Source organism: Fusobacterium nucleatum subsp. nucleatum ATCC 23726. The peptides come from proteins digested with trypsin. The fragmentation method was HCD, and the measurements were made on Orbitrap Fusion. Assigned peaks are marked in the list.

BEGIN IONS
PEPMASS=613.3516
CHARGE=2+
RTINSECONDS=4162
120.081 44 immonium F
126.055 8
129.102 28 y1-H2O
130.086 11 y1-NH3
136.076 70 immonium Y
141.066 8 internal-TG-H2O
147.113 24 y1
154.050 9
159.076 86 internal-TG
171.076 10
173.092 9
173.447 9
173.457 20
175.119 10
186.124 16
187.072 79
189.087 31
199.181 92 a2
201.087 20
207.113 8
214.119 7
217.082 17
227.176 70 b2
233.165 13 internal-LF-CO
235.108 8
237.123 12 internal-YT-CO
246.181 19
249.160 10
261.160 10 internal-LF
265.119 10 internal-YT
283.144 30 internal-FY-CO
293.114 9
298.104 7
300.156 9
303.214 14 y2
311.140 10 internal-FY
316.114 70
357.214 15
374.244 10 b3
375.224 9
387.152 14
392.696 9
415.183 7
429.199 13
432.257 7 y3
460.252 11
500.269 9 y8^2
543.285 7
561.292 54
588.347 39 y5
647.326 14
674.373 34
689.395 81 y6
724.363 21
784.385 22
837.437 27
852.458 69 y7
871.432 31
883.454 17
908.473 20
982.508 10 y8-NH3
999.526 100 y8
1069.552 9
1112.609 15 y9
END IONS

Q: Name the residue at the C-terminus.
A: Lysine (K).

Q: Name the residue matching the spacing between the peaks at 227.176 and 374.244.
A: Subtraction gives 147.068, which matches the residue mass of phenylalanine (F) (147.068).

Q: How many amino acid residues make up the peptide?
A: The peptide is 10 residues long.

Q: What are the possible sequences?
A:
#1 ILFYTGVERK (0.99)